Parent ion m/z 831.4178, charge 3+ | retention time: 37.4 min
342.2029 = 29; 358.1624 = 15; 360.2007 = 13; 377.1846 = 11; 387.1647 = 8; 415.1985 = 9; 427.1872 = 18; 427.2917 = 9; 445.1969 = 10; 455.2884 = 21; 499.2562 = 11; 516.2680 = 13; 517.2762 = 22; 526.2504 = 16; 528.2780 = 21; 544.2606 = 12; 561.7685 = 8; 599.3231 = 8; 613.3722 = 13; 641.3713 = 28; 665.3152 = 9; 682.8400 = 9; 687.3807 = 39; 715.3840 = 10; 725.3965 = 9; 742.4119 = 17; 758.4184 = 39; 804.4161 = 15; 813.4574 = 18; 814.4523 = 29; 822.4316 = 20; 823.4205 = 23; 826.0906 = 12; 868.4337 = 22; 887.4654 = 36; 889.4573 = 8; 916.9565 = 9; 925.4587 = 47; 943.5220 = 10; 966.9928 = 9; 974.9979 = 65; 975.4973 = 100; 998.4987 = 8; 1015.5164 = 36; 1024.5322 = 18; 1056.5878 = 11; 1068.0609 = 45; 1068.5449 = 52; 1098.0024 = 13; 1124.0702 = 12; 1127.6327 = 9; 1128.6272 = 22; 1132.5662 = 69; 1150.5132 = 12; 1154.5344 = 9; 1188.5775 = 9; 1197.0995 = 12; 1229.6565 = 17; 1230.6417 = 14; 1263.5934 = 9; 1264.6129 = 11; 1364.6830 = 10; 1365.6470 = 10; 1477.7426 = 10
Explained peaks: none
First choice: unknown

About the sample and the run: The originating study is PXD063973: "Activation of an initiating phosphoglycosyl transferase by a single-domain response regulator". The biological material was derived from Myxococcus xanthus DK 1622. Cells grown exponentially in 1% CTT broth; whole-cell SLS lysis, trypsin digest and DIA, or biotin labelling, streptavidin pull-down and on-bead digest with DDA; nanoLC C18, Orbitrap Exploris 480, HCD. Sample conditions: strain: DK1622 background; material: cells. Enzyme: trypsin. Setup: Orbitrap Exploris 480, HCD.